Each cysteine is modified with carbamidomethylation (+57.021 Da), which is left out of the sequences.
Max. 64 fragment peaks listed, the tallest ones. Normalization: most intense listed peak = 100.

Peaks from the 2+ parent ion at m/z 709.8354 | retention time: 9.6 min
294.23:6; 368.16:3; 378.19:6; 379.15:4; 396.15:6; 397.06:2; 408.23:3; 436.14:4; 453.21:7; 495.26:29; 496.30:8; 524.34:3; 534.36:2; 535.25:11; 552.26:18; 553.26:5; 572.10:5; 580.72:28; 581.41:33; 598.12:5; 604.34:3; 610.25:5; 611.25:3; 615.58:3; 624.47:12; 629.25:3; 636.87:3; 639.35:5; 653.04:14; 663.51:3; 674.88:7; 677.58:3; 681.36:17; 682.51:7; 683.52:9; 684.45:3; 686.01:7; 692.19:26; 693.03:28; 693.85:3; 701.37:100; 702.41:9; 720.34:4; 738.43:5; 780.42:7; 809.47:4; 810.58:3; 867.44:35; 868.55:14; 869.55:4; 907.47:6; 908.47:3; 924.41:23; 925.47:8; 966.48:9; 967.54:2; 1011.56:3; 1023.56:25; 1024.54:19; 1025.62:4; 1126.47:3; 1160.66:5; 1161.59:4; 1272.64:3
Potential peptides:
1) NGSHGVSVADSNFK, 0.99
Formula: C59H91N19O22 | Mass error: -1.7 ppm | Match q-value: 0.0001 | Observed mass: 1417.656 Da | Stretches of unproven order: none
Assignments:
m/z 294.23: y2
m/z 408.23: y3
m/z 495.26: y4
m/z 610.25: y5
m/z 681.36: y6
m/z 780.42: y7
m/z 867.44: y8
m/z 966.48: y9
m/z 1023.56: y10
m/z 1160.66: y11
m/z 580.72: y11^2+
m/z 624.47: y12^2+
m/z 653.04: y13^2+
m/z 396.15: b4
m/z 453.21: b5
m/z 552.26: b6
m/z 639.35: b7
m/z 738.43: b8
m/z 809.47: b9
m/z 924.41: b10
m/z 1011.56: b11
m/z 1272.64: b13
m/z 378.19: b4-H2O
m/z 436.14: b5-NH3
m/z 534.36: b6-H2O
m/z 535.25: b6-NH3
m/z 720.34: b8-H2O
m/z 907.47: b10-NH3
m/z 368.16: a4
m/z 524.34: a6
m/z 496.30: y4 isotope
m/z 553.26: b6 isotope
m/z 682.51: y6 isotope
m/z 868.55: y8 isotope
m/z 908.47: b10-NH3 isotope
m/z 925.47: b10 isotope
m/z 967.54: y9 isotope
m/z 1024.54: y10 isotope
m/z 1161.59: y11 isotope

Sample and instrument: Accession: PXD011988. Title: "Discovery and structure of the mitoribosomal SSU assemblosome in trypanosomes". In terms of species, the sample is from Trypanosoma brucei brucei TREU927. Affinity-purified small subunit assembly intermediate of the Trypanosoma brucei mitochondrial ribosome was analysed by LC-MS/MS to inventory mitoribosomal proteins and maturation factors. The inventory supported a cryo-EM structure. No comparison groups are designed. Sample details: strain: TREU927; material: affinity-purified mitoribosomal small subunit assembly intermediate. Proteolysis was carried out with trypsin. Acquisition was done on LTQ Orbitrap Elite. Fragment tolerance: 0.5 m/z.